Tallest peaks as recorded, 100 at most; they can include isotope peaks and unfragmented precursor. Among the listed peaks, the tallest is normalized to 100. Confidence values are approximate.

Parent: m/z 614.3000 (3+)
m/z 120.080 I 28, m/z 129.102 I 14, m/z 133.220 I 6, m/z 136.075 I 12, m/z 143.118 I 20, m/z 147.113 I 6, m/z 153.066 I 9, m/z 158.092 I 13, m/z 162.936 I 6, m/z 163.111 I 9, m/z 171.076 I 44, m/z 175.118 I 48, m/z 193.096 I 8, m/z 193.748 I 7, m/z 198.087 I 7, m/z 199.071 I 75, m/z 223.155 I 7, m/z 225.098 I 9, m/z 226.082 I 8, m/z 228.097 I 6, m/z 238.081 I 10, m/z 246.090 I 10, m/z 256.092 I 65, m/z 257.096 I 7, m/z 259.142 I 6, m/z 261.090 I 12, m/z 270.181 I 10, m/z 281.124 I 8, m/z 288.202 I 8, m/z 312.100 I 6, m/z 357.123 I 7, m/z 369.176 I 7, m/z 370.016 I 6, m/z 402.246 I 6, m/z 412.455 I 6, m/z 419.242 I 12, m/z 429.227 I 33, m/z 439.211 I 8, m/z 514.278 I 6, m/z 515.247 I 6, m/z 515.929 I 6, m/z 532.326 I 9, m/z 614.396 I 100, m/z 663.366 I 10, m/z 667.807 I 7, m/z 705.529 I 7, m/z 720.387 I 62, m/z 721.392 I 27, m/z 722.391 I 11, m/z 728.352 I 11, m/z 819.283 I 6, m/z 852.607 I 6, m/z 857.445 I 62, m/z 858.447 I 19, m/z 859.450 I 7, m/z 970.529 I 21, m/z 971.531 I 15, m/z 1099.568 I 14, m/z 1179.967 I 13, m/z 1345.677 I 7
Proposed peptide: [Delta:H(2)C(2)]-DGGLQNMELHGMIMLR
Probability: 90%
Theoretical neutral mass: 1839.8794 Da
Precursor mass error: -0.7 ppm
Share of listed intensity explained: 63%
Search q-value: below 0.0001
Organism: Homo sapiens
Precursor neutral mass: 1839.878 Da
Residues whose order the peaks leave open: D1-G2, Q5-M7
Identified fragments:
- b2, 199.071
- b3, 256.092
- y6, 720.387
- y7, 857.445
- y1, 175.118
- a2, 171.076
- y7^2+, 429.227
- y6 13C, 721.392
- y8, 970.529
- y7 13C, 858.447
- y8 13C, 971.531
- y9, 1099.568
- y1-NH3, 158.092
- y3, 419.242
- internal-ME, 261.090
- y12-NH3^2+, 728.352
- y6 13C2, 722.391
- internal-NM, 246.090
- y5, 663.366
- b3-H2O, 238.081
- y4, 532.326
- internal-LHGM, 439.211
- y2, 288.202
- y7 13C2, 859.450
- b3 13C, 257.096
- b4, 369.176
- a3, 228.097

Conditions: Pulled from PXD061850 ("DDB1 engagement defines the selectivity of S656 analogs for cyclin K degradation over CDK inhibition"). The sample comes from Homo sapiens. The sample: strain: OCI-AML5; material: cells. The digesting enzyme was trypsin. The instrument in this experiment was Q Exactive HF; ions were fragmented by HCD.